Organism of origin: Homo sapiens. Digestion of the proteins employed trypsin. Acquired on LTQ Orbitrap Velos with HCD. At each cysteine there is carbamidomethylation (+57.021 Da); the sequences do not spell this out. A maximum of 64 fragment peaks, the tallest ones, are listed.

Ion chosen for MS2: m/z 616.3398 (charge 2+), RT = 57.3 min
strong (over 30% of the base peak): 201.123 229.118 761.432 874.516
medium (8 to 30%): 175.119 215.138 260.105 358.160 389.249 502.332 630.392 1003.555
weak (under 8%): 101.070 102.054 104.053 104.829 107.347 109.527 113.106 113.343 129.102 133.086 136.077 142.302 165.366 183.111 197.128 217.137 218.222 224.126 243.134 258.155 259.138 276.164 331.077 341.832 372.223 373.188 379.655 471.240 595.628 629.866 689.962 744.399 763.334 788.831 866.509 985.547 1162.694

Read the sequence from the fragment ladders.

Precursor: m/z 616.3398; charge: 2+; neutral mass: 1230.665 Da.

y ladder as read from the C-terminus, with water plus a proton (19.018) as the base:
y1 175.119: +156.101 = R
y2 276.164: +101.045 = T
y3 389.249: +113.085 = L/I
y4 502.332: +113.083 = L/I
y5 630.392: +128.060 = Q
y6 761.432: +131.040 = M
y7 874.516: +113.084 = L/I
y8 1003.555: +129.039 = E
Taking the last y ion from MH+ leaves 228.12 = a gap that fits D + L/I, or E + V (order open)

b series, N-terminal end first, starting from the mass of a proton (1.007):
b2 229.118: +228.111 = a gap that fits D + L/I, or E + V, or M + P (order open)
b3 358.160: +129.042 = E
b4 471.240: +113.080 = L/I

That gives [228.111 Da]ELMQLLTR; these steps do not settle the rest. L is written for L/I.

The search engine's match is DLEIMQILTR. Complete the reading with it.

228.111: DL, 228.111 by calculation
Its calculated mass is 1230.664 Da, and the precursor gives 1230.665.

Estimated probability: 99%
Fragment annotation:
  175.12 y1
  276.16 y2
  389.25 y3
  502.33 y4
  630.39 y5
  761.43 y6
  874.52 y7
  1003.56 y8
  229.12 b2
  358.16 b3
  471.24 b4
  258.16 y2-H2O
  259.14 y2-NH3
  372.22 y3-NH3
  744.40 y6-NH3
  985.55 y8-H2O
  201.12 a2
  197.13 internal LT-H2O
  215.14 internal LT
  243.13 internal LE
  260.11 internal MQ
  373.19 internal IMQ
  101.07 imm Q
  102.05 imm E
  104.05 imm M